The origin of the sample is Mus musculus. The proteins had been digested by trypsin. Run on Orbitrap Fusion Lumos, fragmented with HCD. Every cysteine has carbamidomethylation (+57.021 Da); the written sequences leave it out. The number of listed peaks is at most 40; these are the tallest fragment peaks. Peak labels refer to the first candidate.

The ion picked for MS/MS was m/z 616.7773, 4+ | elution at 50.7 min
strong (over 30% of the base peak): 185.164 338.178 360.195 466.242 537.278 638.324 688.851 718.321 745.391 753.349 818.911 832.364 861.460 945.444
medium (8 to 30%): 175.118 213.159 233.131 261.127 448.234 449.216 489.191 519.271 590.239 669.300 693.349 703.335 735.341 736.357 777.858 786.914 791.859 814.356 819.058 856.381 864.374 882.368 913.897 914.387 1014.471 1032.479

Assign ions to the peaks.
175.118 is y1 | 338.178 is y2 | 466.242 is y3 | 537.278 is y4 | 638.324 is y5 | 753.349 is y6 | 489.191 is b4 | 590.239 is b5 | 703.335 is b6 | 832.364 is b7 | 945.444 is b8 | 1032.479 is b9 | 718.321 is b12^2 | 791.859 is b13^2 | 856.381 is b14^2 | 913.897 is b15^2 | 449.216 is y3-NH3 | 519.271 is y4-H2O | 735.341 is y6-H2O | 864.374 is y7-H2O | 814.356 is b7-H2O | 1014.471 is b9-H2O

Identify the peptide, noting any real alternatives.
YGMHTLEISKCDFEDTAQYR
Estimated confidence: 99%

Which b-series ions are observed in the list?
b4, b5, b6, b7, b8, b9, b12, b13, b14 and b15.